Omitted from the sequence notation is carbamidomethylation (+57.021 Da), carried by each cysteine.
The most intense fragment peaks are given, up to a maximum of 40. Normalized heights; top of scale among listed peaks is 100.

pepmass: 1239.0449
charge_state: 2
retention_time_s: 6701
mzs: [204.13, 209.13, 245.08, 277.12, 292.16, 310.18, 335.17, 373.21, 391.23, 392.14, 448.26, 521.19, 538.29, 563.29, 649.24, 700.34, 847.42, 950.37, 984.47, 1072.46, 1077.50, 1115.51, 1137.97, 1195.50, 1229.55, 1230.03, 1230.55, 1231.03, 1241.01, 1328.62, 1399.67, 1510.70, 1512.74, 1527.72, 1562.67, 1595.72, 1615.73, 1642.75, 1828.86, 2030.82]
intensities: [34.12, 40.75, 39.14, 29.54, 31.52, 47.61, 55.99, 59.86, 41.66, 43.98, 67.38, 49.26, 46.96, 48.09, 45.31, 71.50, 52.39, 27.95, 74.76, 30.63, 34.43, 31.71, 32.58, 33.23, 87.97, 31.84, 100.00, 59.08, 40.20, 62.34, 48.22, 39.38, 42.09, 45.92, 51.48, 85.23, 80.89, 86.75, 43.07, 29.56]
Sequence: FEDEQSVDQAVNMHFHDIMGK (prob. 99%)
Elemental formula: C106H157N29O36S2
Backbone bonds with an ion: 17 of 20
Organism: Homo sapiens
Order not fixed by the main ion series: F1-E2, S6-V7, G20-K21
Matched peaks: 204.13 [y2]; 335.17 [y3]; 448.26 [y4]; 563.29 [y5]; 700.34 [y6]; 847.42 [y7]; 984.47 [y8]; 1115.51 [y9]; 1229.55 [y10]; 1328.62 [y11]; 1399.67 [y12]; 1527.72 [y13]; 1642.75 [y14]; 1828.86 [y16]; 277.12 [b2]; 392.14 [b3]; 521.19 [b4]; 649.24 [b5]; 950.37 [b8]; 1510.70 [y13-NH3]; 1230.03 [precursor-H2O^2+]; 1230.55 [precursor-NH3^2+]; 245.08 [ED internal]

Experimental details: Biological source: Homo sapiens. Conditions of this sample: strain: K562; treatment: none (nuclear proteome); extract: nuclear extract, FASP digest; method: label-free, SAX fractionation; fraction: SAX pH 3. Acquired with HCD fragmentation.